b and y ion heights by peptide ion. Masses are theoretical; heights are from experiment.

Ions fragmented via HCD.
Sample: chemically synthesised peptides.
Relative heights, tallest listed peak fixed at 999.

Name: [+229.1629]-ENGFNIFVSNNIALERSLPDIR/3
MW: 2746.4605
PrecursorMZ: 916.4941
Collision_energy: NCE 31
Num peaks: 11
175.12 200 y1
288.20 999 y2
359.21 70 b1
428.75 10 y7(2+)
473.26 40 b2
500.28 20 y4
530.28 50 b3
677.35 50 b4
700.40 20 y6
791.39 160 b5
904.47 100 b6

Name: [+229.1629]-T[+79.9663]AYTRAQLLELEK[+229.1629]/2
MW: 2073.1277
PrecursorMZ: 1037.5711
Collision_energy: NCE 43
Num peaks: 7
376.28 999 y1
505.32 370 y2
618.40 340 y3
747.45 160 y4
860.53 130 y5
973.61 150 y6
1172.71 110 y8

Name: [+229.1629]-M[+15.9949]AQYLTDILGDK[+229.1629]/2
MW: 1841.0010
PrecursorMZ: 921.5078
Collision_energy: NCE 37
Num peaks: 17
376.28 470 y1
377.21 70 b1
448.24 30 b2
491.30 60 y2
548.32 220 y3
576.30 50 b3
661.41 140 y4
739.36 30 b4
774.49 170 y5
852.45 20 b5
889.52 999 y6
990.57 100 y7
1068.52 30 b7
1103.65 70 y8
1266.71 50 y9
1394.77 20 y10
1465.81 30 y11

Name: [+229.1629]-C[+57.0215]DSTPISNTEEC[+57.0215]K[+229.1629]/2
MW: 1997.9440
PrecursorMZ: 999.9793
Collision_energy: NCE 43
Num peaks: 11
376.28 170 y1
390.20 280 b1
505.23 999 b2
536.31 180 y2
592.26 390 b3
693.31 210 b4
794.39 40 y4
895.44 30 y5
903.44 40 b6
1096.51 20 y7
1306.65 20 y9

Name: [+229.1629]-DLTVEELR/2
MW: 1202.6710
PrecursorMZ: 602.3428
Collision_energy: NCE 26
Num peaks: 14
175.12 200 y1
288.20 999 y2
345.20 130 b1
417.25 180 y3
458.28 60 b2
546.29 10 y4
559.33 60 b3
645.36 10 y5
658.40 80 b4
746.40 50 y6
787.44 210 b5
859.49 110 y7
916.48 799 b6
1029.57 130 b7

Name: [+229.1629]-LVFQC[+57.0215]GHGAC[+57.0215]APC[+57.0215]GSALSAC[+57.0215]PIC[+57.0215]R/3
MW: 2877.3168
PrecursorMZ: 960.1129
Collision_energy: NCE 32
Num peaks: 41
175.12 180 y1
335.15 70 y2
343.25 170 b1
442.32 130 b2
536.28 460 b7(2+)
545.29 220 y4
564.79 689 b8(2+)
589.39 80 b3
600.31 559 b9(2+)
680.33 859 b10(2+)
705.32 110 y5
715.85 440 b11(2+)
717.45 110 b4
724.83 200 y13(2+)
776.35 150 y6
844.39 80 b13(2+)
863.39 330 y7
872.90 40 b14(2+)
877.48 130 b5
916.42 110 b15(2+)
934.50 300 b6
951.93 90 b16(2+)
972.92 60 y18(2+)
976.47 180 y8
1008.48 110 b17(2+)
1047.51 170 y9
1071.56 130 b7
1128.58 80 b8
1134.54 110 y10
1167.53 50 b20(2+)
1191.56 260 y11
1199.62 70 b9
1351.59 150 y12
1352.61 70 b23(2+)
1359.65 150 b10
1430.69 160 b11
1448.64 999 y13
1519.68 200 y14
1679.71 160 y15
1750.75 50 y16
1807.77 100 y17

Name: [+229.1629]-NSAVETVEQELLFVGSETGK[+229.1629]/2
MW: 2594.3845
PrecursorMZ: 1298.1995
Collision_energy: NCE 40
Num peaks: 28
344.21 350 b1
376.28 290 y1
431.25 529 b2
433.30 430 y2
502.28 999 b3
534.34 440 y3
601.35 689 b4
663.39 160 y4
730.39 849 b5
750.42 230 y5
807.44 889 y6
831.44 679 b6
833.45 20 y13(2+)
906.51 430 y7
930.51 370 b7
1053.58 519 y8
1059.55 390 b8
1166.66 240 y9
1187.61 220 b9
1279.75 130 y10
1316.65 360 b10
1408.79 70 y11
1429.74 240 b11
1536.85 40 y12
1542.82 90 b12
1665.89 40 y13
1689.89 30 b13
1788.96 30 b14

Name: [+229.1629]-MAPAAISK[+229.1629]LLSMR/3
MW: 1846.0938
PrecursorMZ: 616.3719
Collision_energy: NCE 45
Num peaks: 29
175.12 669 y1
306.16 90 y2
361.21 999 b1
393.19 150 y3
432.25 779 b2
488.81 20 y6(2+)
506.28 110 y4
529.30 40 b3
532.33 40 y7(2+)
588.87 30 y8(2+)
600.34 330 b4
614.88 190 b8(2+)
619.36 90 y5
624.39 50 y9(2+)
659.91 40 y10(2+)
671.37 320 b5
708.43 270 y11(2+)
727.96 30 b10(2+)
743.95 110 y12(2+)
771.48 20 b11(2+)
784.46 80 b6
837.00 20 b12(2+)
871.49 40 b7
976.62 20 y6
1063.65 90 y7
1176.73 40 y8
1247.77 30 y9
1318.81 30 y10
1415.86 30 y11

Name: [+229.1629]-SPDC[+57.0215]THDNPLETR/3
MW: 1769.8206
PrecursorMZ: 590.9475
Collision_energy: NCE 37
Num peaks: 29
175.12 290 y1
276.17 739 y2
308.18 50 y5(2+)
317.20 290 b1
405.21 130 y3
464.21 160 b6(2+)
491.24 210 y8(2+)
518.29 100 y4
521.73 789 b7(2+)
529.28 819 b3
541.76 30 y9(2+)
578.75 609 b8(2+)
615.35 999 y5
621.78 70 y10(2+)
627.27 180 b9(2+)
679.29 20 y11(2+)
683.82 40 b10(2+)
689.31 420 b4
727.82 130 y12(2+)
729.39 829 y6
748.34 60 b11(2+)
790.36 689 b5
844.42 829 y7
927.42 20 b6
981.47 240 y8
1042.45 50 b7
1082.52 40 y9
1156.49 40 b8
1242.55 20 y10

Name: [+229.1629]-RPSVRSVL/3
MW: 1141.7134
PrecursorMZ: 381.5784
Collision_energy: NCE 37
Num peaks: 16
132.10 999 y1
193.64 649 b1(2+)
231.17 125 y2
242.17 175 b2(2+)
285.68 200 b3(2+)
318.20 50 y3
335.22 250 b4(2+)
379.23 125 y7(2+)
386.27 175 b1
413.27 200 b5(2+)
456.78 75 b6(2+)
474.30 250 y4
573.37 225 y5
660.40 425 y6
669.42 75 b4
757.46 849 y7

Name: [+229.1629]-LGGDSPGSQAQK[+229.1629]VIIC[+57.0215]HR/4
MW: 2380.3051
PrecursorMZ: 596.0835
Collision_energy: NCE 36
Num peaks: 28
175.12 300 y1
293.15 12 y4(2+)
312.18 50 y2
343.25 87 b1
349.69 12 y5(2+)
400.28 50 b2
457.30 87 b3
472.21 112 y3
572.32 824 b4
574.99 137 y13(3+)
577.86 212 y7(2+)
585.29 262 y4
641.88 375 y8(2+)
659.36 999 b5
661.35 75 y16(3+)
677.40 587 y9(2+)
698.38 287 y5
736.41 25 b17(3+)
741.43 237 y10(2+)
756.41 12 b6
784.95 225 y11(2+)
792.94 50 b12(2+)
797.45 162 y6
813.46 549 y12(2+)
842.48 37 b13(2+)
861.99 125 y13(2+)
900.46 112 b8
1028.52 37 b9

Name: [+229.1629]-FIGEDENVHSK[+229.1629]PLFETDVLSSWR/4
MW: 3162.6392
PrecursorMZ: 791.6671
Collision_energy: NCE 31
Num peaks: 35
175.12 71 y1
490.32 143 b2
535.26 285 y4
572.31 856 b11(3+)
635.82 285 b9(2+)
642.36 285 b13(3+)
648.35 357 y5
676.39 214 b4
677.70 357 y15(3+)
679.33 214 b10(2+)
691.38 214 b14(3+)
710.72 143 y16(3+)
725.37 71 y12(2+)
734.39 357 b15(3+)
747.41 357 y6
748.74 143 y17(3+)
768.08 143 b16(3+)
806.42 571 b17(3+)
839.44 285 b18(3+)
857.96 214 b11(2+)
862.44 214 y7
877.14 71 b19(3+)
904.00 285 y13(2+)
906.49 71 b12(2+)
920.46 357 b6
929.81 71 y22(3+)
947.52 999 y14(2+)
963.49 357 y8
1016.05 856 y15(2+)
1034.50 571 b7
1065.58 71 y16(2+)
1092.53 214 y9
1133.57 500 b8
1239.60 214 y10
1449.74 428 y12

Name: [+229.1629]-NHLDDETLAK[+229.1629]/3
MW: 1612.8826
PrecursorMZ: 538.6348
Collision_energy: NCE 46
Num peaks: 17
241.14 300 b2(2+)
297.68 70 b3(2+)
344.21 649 b1
355.20 450 b4(2+)
376.28 450 y1
412.71 430 b5(2+)
447.31 809 y2
477.23 60 b6(2+)
481.27 999 b2
560.40 230 y3
594.36 70 b3
661.44 90 y4
709.38 110 b4
790.49 20 y5
824.41 130 b5
905.51 10 y6
953.45 40 b6